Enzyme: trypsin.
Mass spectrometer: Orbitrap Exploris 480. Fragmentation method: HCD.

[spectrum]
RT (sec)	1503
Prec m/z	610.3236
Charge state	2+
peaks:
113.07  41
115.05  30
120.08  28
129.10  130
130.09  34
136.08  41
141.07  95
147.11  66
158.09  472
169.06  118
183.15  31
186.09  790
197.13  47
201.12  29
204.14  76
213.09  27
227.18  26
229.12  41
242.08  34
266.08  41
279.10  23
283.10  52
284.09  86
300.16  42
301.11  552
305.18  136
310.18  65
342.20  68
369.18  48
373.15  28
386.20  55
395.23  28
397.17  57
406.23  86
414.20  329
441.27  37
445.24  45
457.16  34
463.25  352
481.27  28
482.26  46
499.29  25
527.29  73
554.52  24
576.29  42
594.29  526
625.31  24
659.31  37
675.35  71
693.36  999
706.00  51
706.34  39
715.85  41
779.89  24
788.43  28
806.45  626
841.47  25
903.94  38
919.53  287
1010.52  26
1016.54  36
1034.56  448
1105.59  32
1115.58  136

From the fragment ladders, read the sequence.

The neutral mass calculated from the precursor m/z 610.3236 and charge 2+ is 1218.633 Da.

From a start of water plus a proton (19.018), the y ions read from the C-terminal end:
y1 147.11: +128.09 = K
y2 204.14: +57.03 = G
y3 305.18: +101.04 = T
y4 406.23: +101.05 = T
y5 463.25: +57.02 = G
y6 594.29: +131.04 = M
y7 693.36: +99.07 = V
y8 806.45: +113.09 = L/I
y9 919.53: +113.08 = L/I
y10 1034.56: +115.03 = D
y11 1105.59: +71.03 = A
Taking the last y ion from MH+ leaves 114.05 = N

b ions: N-terminus first, starting mass one proton (1.007):
b2 186.09: +185.08 = maybe A + N, or G + Q; order not shown
b3 301.11: +115.02 = D
b4 414.20: +113.09 = L/I
b5 527.29: +113.09 = L/I

For the matched peptide, NADLIVMGTTGK, the calculated mass is 1218.628 Da. These steps cannot tell L from I.

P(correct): 99%
Peak labels: 129.10 -> y1-H2O; 130.09 -> y1-NH3; 147.11 -> y1; 158.09 -> a2; 169.06 -> b2-NH3; 186.09 -> b2; 201.12 -> int DL-CO; 204.14 -> y2; 227.18 -> int LI; 229.12 -> int DL; 283.10 -> b3-H2O; 284.09 -> b3-NH3; 300.16 -> int ADL; 301.11 -> b3; 305.18 -> y3; 342.20 -> int DLI; 386.20 -> a4; 397.17 -> b4-NH3; 406.23 -> y4; 414.20 -> b4; 441.27 -> int DLIV; 445.24 -> y5-H2O; 463.25 -> y5; 499.29 -> a5; 527.29 -> b5; 576.29 -> y6-H2O; 594.29 -> y6; 675.35 -> y7-H2O; 693.36 -> y7; 788.43 -> y8-H2O; 806.45 -> y8; 919.53 -> y9; 1016.54 -> y10-H2O; 1034.56 -> y10; 1105.59 -> y11